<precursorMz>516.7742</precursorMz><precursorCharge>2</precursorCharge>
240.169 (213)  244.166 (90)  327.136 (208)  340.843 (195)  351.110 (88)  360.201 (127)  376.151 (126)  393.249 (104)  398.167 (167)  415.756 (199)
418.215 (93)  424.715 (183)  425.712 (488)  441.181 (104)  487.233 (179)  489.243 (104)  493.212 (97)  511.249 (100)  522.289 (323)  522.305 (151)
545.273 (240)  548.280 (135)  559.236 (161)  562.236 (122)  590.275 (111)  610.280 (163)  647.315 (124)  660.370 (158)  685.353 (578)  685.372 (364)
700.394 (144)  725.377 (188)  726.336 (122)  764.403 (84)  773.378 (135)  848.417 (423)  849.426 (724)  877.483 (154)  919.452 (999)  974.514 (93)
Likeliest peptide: LAYYEFVK (high)
Chemical formula: C52H73N9O13
Theoretical neutral mass: 1031.5328 Da
Matched intensity: 34%
Precursor neutral mass: 1031.534 Da
Order not shown by the fragments: F6-K8
Peak annotations: 393.249 = y3 +FVK | 522.289 = y4 +E | 685.353 = y5 +Y | 848.417 = y6 +Y | 424.715 = y6²⁺ | 919.452 = y7 +A | 511.249 = b4 | 398.167 = internal AYY

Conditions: The sample was taken from Nicotiana benthamiana. The sample: material: leaf; treatment: TurboID-EYFP-p14 (bait); extract: streptavidin enrichment of biotinylated proteins; dose: 200 µM biotin; time: 40 h post-infiltration plus 6 h biotin; method: timsTOF Pro 2, DDA. The sample was digested using trypsin.